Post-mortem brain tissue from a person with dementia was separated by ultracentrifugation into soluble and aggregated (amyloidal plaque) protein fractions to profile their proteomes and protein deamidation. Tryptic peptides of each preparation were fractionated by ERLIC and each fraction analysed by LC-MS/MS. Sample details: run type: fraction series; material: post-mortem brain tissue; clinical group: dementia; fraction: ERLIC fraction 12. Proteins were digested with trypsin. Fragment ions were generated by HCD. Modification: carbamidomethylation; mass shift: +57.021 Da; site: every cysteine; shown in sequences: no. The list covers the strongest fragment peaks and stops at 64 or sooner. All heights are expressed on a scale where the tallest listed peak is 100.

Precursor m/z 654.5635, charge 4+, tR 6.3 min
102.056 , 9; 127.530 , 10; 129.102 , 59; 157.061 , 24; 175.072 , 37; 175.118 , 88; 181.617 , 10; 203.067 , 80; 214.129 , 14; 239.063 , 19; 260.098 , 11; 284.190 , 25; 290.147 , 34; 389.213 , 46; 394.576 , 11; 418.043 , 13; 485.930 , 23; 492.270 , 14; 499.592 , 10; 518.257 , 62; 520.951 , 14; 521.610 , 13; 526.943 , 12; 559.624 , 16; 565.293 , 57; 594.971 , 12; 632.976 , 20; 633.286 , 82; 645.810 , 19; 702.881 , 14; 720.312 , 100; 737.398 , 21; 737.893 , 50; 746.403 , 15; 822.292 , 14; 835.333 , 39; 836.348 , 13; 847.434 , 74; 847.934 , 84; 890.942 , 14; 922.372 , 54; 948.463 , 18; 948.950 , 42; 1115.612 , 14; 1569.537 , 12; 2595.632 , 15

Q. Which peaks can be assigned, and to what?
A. imm E 102.056, int(SS-H2O) 157.061, int(SS) 175.072, y1 175.118, int(SD) 203.067, b2 214.129, b5^2 284.190, y2 290.147, y3 389.213, y4 518.257, b15^3 526.943, b16^3 565.293, y5 633.286, b13^2 702.881, y6 720.312, b14-H2O^2 737.398, b14-NH3^2 737.893, b14^2 746.403, y7 835.333, b16^2 847.434, b16^2 M+1 847.934, b17^2 890.942, y8 922.372, b18^2 948.463

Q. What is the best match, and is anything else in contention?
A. GRKPKPERPPSSSSSDSDSDEVDR
Conf.: confident, 99%